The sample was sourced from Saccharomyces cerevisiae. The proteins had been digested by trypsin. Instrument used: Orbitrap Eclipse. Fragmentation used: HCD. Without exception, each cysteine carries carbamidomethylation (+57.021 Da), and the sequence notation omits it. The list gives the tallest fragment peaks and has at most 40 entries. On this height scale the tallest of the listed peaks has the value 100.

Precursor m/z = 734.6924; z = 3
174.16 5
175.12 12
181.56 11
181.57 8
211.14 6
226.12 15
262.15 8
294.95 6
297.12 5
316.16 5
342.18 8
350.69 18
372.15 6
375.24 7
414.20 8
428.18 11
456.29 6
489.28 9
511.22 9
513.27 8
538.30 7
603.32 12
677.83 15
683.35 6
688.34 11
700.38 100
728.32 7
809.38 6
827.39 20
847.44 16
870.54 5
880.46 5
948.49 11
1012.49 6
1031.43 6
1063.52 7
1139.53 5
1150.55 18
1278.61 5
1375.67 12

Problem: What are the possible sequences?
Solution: {"EANPSTQVPQSDTFPNGSK(+42.01)R": 0.99}

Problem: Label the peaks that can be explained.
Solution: y1 +R = 175.12, y4 +GSK(+42.01) = 489.28, y5 +N = 603.32, y6 +P = 700.38, y6(2+) = 350.69, y7 +F = 847.44, y8 +T = 948.49, y9 +D = 1063.52, y10 +S = 1150.55, y11 +Q = 1278.61, y12 +P = 1375.67, y12(2+) = 688.34, b7 = 728.32, b8 +V = 827.39, b11 +PQS = 1139.53, y6-NH3 = 683.35, y6-NH3(2+) = 342.18, b3-H2O = 297.12, b8-H2O = 809.38, internal PQ = 226.12, internal PSTQ = 414.20, internal PQSD = 428.18, internal PSTQV = 513.27

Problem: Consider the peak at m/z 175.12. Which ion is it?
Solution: The peak at m/z 175.12 comes from y1, that is, the last residue (R), charge 1+.

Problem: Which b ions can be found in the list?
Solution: b7, b8 and b11.